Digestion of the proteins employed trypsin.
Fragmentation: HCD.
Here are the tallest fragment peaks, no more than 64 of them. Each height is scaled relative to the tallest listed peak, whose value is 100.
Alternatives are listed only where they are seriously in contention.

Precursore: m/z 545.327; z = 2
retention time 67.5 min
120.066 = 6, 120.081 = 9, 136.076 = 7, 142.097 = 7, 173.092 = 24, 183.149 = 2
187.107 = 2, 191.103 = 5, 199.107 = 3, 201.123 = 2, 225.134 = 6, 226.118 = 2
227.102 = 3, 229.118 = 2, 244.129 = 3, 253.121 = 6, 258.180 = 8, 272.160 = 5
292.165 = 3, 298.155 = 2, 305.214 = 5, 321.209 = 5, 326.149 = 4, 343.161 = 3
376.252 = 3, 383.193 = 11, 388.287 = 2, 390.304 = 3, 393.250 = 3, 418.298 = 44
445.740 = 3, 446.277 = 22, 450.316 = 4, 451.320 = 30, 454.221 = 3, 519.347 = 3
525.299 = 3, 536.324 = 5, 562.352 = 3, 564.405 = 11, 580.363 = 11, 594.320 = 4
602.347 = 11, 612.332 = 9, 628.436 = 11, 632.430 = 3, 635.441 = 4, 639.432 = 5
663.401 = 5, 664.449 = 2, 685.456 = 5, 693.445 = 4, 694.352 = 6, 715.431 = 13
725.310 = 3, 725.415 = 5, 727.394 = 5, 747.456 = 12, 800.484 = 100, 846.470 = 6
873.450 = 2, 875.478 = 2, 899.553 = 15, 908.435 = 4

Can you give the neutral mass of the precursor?
The m/z less the proton mass (1.00728), all multiplied by 2, is 1088.639 Da.

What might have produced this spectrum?
[+304.2071]-LPIGDVAT, near certain, 99%

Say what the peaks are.
  120.07 y1
  173.09 y2-H2O
  191.10 y2
  272.16 y3-H2O
  305.21 cleaved tag
  343.16 int GDVA
  383.19 int PIGD
  390.30 a1
  418.30 b1
  536.32 parent-H2O++
  628.44 b3
  685.46 b4
  800.48 b5
  899.55 b6

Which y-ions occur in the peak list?
y1 and y2.

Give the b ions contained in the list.
b1, b3, b4, b5 and b6.

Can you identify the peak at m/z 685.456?
It is b4 at m/z 685.456: the first 4 residues (LPIG), charge 1+.